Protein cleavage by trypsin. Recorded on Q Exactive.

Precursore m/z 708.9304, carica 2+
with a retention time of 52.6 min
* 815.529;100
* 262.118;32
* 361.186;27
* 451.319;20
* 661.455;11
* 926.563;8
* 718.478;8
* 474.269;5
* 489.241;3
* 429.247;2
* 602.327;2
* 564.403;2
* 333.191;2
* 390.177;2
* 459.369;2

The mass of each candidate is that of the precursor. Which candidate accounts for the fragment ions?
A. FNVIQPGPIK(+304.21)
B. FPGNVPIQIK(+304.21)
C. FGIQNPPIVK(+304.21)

Result: A, FNVIQPGPIK(+304.21). Count the b and y ions that match: 9 for A, 2 for B and 1 for C.

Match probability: 0.99
Peak identities: 262.118 [b2] | 333.191 [a3] | 361.186 [b3] | 451.319 [y1] | 474.269 [b4] | 564.403 [y2] | 602.327 [b5] | 661.455 [y3] | 718.478 [y4] | 815.529 [y5] | 926.563 [y6-NH3]